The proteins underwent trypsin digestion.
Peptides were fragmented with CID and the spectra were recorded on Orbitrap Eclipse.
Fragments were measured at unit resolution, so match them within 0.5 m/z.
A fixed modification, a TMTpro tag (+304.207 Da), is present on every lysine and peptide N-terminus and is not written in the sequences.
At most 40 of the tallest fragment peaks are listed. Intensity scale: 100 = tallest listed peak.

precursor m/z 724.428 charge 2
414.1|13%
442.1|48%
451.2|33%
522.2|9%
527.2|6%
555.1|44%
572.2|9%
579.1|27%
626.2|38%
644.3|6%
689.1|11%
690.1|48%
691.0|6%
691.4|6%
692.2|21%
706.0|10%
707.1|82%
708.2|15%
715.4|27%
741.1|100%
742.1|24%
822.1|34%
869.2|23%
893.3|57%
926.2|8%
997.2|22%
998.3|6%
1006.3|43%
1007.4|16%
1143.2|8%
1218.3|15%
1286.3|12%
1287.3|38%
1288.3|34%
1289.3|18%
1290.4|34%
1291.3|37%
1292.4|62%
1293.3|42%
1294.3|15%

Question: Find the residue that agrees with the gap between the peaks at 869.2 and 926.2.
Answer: The peaks are 57.0 apart, matching glycine (G) with residue mass 57.0.

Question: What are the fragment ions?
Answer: 414.1 a1; 442.1 b1; 451.2 y1; 522.2 y2; 527.2 a2; 555.1 b2; 579.1 y3; 626.2 b3; 707.1 y4; 708.2 y4 13C; 715.4 precursor-H2O++; 741.1 b4; 742.1 b4 13C; 822.1 y5; 869.2 b5; 893.3 y6; 926.2 b6; 997.2 b7; 998.3 b7 13C; 1006.3 y7; 1007.4 y7 13C

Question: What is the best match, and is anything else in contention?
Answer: HLADQGAK (confident)

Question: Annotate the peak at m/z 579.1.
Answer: Peak at m/z 579.1, assigned y3: the last 3 residues (GAK), charge 1+.

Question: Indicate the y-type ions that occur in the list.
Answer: y1, y2, y3, y4, y5, y6 and y7.